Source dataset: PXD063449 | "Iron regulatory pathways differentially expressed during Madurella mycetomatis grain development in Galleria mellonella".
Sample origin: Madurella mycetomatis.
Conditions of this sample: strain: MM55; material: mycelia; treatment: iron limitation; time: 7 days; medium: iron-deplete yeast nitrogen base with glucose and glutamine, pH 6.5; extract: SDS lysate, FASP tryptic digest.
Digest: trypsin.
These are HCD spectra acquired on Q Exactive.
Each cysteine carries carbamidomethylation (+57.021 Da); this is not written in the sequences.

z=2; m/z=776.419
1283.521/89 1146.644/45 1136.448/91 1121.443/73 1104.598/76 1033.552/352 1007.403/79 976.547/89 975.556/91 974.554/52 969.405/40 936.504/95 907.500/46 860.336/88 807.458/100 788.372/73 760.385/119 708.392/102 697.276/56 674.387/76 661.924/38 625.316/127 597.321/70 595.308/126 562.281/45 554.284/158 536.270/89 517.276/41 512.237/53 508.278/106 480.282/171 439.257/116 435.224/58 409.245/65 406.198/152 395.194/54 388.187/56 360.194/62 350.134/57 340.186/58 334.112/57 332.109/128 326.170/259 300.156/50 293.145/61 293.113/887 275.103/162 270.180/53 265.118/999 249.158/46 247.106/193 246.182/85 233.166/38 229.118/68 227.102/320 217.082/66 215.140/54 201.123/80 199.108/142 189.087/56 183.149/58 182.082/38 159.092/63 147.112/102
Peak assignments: 147.11 y1, 246.18 y2, 409.25 y3, 480.28 y4, 595.31 y5, 708.39 y6, 807.46 y7, 936.50 y8, 1033.55 y9, 517.28 y9(2+), 1146.64 y10, 293.11 b2, 406.20 b3, 508.28 y9-H2O(2+), 275.10 b2-H2O, 388.19 b3-H2O, 265.12 a2, 199.11 int PE-CO, 201.12 int EV-CO, 227.10 int PE, 229.12 int EV, 300.16 int LDA, 326.17 int PEV, 340.19 int LPE, 350.13 int DAY, 439.26 int LPEV, 554.28 int PEVLD, 625.32 int PEVLDA
Candidate sequences:
#1 EYILPEVLDAYVK: very high
Mods: none
Molecular formula: C74H114N14O22
Calculated monoisotopic mass: 1550.8232 Da
Cleavages seen: 11 of 12
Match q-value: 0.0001
From protein: Mitochondrial import inner membrane translocase subunit TIM44 (MMYC01_201805, A0A175WGP5)
Residues the ladder does not order: E1-Y2